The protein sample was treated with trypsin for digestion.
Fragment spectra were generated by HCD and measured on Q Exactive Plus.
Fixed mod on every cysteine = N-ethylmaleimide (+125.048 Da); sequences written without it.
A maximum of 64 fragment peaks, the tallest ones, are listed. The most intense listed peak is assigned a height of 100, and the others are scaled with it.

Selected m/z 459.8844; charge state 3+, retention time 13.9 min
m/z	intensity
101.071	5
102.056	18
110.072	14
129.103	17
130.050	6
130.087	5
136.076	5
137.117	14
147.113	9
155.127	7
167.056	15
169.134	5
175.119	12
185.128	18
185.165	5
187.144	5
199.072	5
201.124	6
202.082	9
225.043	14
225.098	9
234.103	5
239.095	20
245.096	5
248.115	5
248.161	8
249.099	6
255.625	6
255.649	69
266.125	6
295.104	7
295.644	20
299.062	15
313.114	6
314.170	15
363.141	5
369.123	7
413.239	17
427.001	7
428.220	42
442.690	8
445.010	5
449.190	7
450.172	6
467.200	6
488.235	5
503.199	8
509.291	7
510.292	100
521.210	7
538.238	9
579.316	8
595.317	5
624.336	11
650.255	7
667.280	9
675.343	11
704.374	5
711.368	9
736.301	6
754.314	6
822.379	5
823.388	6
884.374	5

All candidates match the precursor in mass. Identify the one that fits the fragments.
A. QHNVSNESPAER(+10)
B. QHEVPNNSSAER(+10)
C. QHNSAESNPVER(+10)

Candidate C: QHNSAESNPVER(+10).

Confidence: almost certain, 99%
Annotation: 185.13 y_1, 314.17 y_2, 413.24 y_3, 510.29 y_4, 255.65 y_4(2+), 624.34 y_5, 711.37 y_6, 266.13 b_2, 467.20 b_4, 234.10 b_4(2+), 538.24 b_5, 667.28 b_6, 754.31 b_7, 823.39 y_7-17, 248.12 b_2-18, 249.10 b_2-17, 363.14 b_3-17, 449.19 b_4-18, 450.17 b_4-17, 225.10 b_4-18(2+), 521.21 b_5-17, 650.26 b_6-17, 736.30 b_7-18, 101.07 a_1, 202.08 NS internal, 102.06 imm(E), 110.07 imm(H)